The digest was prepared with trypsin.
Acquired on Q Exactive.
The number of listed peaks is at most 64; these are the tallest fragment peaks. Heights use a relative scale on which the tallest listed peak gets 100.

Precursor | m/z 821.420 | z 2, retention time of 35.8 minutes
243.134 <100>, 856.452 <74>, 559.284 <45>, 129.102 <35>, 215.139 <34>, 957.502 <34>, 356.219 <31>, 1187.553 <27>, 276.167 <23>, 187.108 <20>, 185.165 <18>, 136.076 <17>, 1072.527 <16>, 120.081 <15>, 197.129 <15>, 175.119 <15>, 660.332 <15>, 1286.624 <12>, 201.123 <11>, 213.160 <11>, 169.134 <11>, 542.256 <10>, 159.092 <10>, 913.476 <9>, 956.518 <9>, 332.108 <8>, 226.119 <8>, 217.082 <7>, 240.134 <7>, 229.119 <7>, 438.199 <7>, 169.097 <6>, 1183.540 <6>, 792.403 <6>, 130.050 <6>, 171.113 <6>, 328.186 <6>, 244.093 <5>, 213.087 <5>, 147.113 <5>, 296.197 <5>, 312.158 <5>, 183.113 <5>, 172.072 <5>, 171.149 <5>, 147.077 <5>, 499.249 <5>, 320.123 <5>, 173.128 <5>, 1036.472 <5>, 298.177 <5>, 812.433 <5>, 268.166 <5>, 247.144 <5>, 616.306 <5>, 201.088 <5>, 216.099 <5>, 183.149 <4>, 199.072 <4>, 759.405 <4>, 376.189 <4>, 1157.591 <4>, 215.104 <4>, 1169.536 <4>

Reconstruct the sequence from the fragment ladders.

The neutral mass of the precursor (m/z 821.420, 2+) is 1640.825 Da.

y series, reading in from the C-terminus, initial value water plus a proton (19.018):
y1 175.119: +156.101 = R
y2 276.167: +101.048 = T
y? 559.284: +283.117 = a gap (could be P + W, in either order)
y? 660.332: +101.048 = T
y? 759.405: +99.073 = V
y? 856.452: +97.047 = P
y? 957.502: +101.050 = T
y? 1072.527: +115.025 = D
y? 1187.553: +115.026 = D
y? 1286.624: +99.071 = V
Gap between the last y ion and the whole peptide (MH+): 355.21 = a gap that this step does not resolve

Start at 1.007 (a proton) and follow the b series from the N-terminus:
b2 243.134: +242.127 = a gap (could be E + L/I, or K + N, in either order)
b3 356.219: +113.085 = L/I

Reading, N- to C-terminus: [242.127 Da]LVDDTPVT[283.117 Da]TR (unresolved stretches are given as masses). Mass does not tell L from I, so L stands for either.

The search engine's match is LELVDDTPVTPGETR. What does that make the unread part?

Gap 242.127 -> LE (242.127)
Gap 283.117 -> PGE (283.117)
Total: 1640.826 Da calculated, 1640.825 Da from the precursor.

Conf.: 0.99
Explained peaks: {"169.13": "int. PV-CO", "173.13": "int. VT-CO", "175.12": "y1", "183.11": "int. VT-H2O", "185.17": "int. LV-CO", "187.11": "int. VD-CO", "197.13": "int. PV", "199.07": "int. DT-H2O", "201.12": "int. VT", "213.16": "int. LV", "215.10": "int. VD", "215.14": "a2", "217.08": "int. DT", "243.13": "b2", "276.17": "y2", "298.18": "int. TPV", "328.19": "int. LVD", "332.11": "int. DDT", "356.22": "b3", "542.26": "y5-NH3", "559.28": "y5", "660.33": "y6", "759.41": "y7", "856.45": "y8", "957.50": "y9", "1072.53": "y10", "1169.54": "y11-H2O", "1187.55": "y11", "1286.62": "y12"}